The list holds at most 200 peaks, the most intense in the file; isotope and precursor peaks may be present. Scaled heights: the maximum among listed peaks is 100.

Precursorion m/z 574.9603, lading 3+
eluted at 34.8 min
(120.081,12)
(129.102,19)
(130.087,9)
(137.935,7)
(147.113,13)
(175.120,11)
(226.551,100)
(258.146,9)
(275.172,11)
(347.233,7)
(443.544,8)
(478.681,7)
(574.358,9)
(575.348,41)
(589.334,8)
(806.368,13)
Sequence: KAYQDAENTLNSIQK, 90%
Modifications: none | Share of listed intensity explained: 29% | Backbone bonds with an ion: 4 of 14 | Protein: Glucosidase 2 subunit beta (FOMPIDRAFT_1142619, S8EF42) | Observed mass: 1721.859 Da | Order not shown by the fragments: K1-E7, N8-L10, N11-I13
Labelled peaks: 147.113 y1 +K, 275.172 y2 +Q, 589.334 y5 +NSI, 806.368 b7, 129.102 y1-18, 130.087 y1-17, 258.146 y2-17

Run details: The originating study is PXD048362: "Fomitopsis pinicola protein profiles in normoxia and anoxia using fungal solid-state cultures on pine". This one is from Fomitopsis pinicola. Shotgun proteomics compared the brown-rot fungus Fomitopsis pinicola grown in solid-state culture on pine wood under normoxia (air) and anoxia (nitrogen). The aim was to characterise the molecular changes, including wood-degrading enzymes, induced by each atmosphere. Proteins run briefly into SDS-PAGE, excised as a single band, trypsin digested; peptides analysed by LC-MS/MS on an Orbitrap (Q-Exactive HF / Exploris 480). enzyme=trypsin. MS/MS acquired on Orbitrap Exploris 480.